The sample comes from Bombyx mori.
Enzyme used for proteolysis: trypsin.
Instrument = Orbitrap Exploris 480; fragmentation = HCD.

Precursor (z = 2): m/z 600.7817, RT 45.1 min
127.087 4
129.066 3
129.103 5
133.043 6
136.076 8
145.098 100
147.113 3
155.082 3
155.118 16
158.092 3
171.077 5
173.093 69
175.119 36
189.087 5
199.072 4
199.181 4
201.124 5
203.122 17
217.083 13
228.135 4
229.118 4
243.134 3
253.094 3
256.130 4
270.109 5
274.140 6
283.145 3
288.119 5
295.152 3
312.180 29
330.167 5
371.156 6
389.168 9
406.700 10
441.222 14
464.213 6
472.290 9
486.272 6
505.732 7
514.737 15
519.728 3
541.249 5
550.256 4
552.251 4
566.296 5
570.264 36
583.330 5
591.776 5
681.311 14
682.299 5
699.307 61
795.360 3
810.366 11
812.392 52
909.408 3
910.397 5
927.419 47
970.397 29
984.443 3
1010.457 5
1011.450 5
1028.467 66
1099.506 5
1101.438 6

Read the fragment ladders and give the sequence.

For the precursor at m/z 600.7817 in charge state 2+, the neutral mass is 1199.549 Da.

y ladder, starting at 19.018 for water plus a proton, read from the C-terminus:
y1 175.119: +156.101 = R
y2 312.180: +137.061 = H
y3 441.222: +129.042 = E
y4 570.264: +129.042 = E
y5 699.307: +129.043 = E
y6 812.392: +113.085 = L/I
y7 927.419: +115.027 = D
y8 1028.467: +101.048 = T
y9 1099.506: +71.039 = A
Last y -> MH+ (whole peptide): 101.05 = T

b ladder (N-terminus first), start = proton (1.007):
b2 173.093: +172.086 = possibly A + T (order not shown)
b3 274.140: +101.047 = T
b4 389.168: +115.028 = D

TATDLEEEHR is the matched peptide, and its calculated mass is 1199.542 Da. Caveat: nothing in these steps tells L from I.

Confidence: 99%
Fragment annotation:
ion	m/z
y1	175.119
y2	312.180
y3	441.222
y4	570.264
y5	699.307
y6	812.392
y6^2+	406.700
y7	927.419
y7^2+	464.213
y8	1028.467
y8^2+	514.737
y9	1099.506
y9^2+	550.256
b2	173.093
b3	274.140
b4	389.168
y1-NH3	158.092
y2-NH3	295.152
y4-H2O	552.251
y6-NH3	795.360
y7-H2O	909.408
y7-NH3	910.397
y8-H2O	1010.457
y8-NH3	1011.450
y8-H2O^2+	505.732
y9-H2O^2+	541.249
b2-H2O	155.082
b3-H2O	256.130
b4-H2O	371.156
a2	145.098
parent-H2O^2+	591.776
int TD-CO	189.087
int TD-H2O	199.072
int DL-CO	201.124
int TD	217.083
int DL	229.118
int LE	243.134
int ATD-H2O	270.109
int ATD	288.119
int TDL	330.167